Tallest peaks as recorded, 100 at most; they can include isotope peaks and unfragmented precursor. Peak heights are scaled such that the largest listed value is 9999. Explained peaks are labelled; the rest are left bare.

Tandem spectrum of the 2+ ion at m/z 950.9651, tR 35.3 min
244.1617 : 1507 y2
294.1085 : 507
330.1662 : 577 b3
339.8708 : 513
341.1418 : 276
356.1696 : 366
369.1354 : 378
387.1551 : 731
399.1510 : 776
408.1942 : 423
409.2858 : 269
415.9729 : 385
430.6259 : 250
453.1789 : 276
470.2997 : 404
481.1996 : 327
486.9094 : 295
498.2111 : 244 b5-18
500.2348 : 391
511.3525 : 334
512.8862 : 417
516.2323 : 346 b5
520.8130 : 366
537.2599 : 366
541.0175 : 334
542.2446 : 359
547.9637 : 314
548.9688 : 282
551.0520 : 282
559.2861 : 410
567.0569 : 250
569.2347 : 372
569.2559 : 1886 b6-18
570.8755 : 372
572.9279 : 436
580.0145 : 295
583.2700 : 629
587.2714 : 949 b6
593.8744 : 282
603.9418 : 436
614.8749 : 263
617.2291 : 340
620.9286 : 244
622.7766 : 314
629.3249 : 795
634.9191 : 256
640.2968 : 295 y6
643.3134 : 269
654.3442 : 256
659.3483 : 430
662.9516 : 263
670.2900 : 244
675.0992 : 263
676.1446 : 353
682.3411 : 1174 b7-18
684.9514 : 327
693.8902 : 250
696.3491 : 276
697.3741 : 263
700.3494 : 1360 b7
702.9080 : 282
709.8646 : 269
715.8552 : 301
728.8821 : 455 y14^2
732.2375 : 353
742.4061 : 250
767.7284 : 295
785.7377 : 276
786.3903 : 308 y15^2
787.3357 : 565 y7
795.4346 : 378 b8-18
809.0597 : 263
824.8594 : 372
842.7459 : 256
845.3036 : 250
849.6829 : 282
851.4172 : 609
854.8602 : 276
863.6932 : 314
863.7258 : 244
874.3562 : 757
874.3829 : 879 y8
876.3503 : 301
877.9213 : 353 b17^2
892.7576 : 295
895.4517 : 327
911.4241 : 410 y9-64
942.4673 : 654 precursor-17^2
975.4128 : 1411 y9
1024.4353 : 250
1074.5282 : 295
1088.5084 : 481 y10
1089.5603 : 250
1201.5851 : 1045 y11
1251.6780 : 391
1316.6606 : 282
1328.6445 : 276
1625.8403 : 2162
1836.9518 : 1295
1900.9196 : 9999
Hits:
1. TVEDAALLLTSM(ox)SGHDPK, confident, 99%
Calculated mass: 1899.9248 Da | Precursor mass error: -4.8 ppm | Explained intensity: 27% | Backbone bonds with an ion: 12 of 17 | Taxon: Caulobacter vibrioides | Precursor neutral mass: 1899.916 Da | Order taken from the database: T1-E3, S13-D16

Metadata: Organism: Caulobacter vibrioides NA1000. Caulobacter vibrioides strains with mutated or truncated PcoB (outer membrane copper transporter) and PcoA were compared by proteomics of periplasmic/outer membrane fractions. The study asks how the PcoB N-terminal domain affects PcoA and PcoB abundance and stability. The sample: strain: NA1000; medium: PYE. Protease for the digest: trypsin. The mass spectrometer was timsTOF Pro.